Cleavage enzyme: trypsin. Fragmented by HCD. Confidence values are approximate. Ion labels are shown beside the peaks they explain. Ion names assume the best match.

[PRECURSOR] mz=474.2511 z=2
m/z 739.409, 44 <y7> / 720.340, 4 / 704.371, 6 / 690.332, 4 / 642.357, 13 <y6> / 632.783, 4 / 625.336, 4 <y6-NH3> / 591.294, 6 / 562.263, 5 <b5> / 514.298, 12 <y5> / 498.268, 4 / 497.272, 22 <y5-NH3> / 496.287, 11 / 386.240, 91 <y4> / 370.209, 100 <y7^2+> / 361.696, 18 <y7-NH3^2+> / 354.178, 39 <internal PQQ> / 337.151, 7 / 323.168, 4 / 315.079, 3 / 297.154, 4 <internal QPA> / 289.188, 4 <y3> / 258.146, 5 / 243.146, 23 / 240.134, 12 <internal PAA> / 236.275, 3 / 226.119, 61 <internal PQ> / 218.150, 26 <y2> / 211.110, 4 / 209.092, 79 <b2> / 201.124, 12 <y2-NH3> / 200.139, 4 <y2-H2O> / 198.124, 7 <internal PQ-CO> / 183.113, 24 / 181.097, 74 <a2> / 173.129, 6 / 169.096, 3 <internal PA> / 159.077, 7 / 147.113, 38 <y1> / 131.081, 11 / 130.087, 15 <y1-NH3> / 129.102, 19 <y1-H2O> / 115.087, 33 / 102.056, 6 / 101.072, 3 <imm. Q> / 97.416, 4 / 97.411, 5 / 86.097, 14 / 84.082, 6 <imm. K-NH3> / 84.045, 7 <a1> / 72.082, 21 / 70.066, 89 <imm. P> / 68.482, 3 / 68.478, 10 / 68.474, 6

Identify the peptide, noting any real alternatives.
  (pyro)-QPPQQPAAK [99%]

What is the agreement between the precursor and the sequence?
Theoretical m/z = 474.2509, thus error = +0.4 ppm.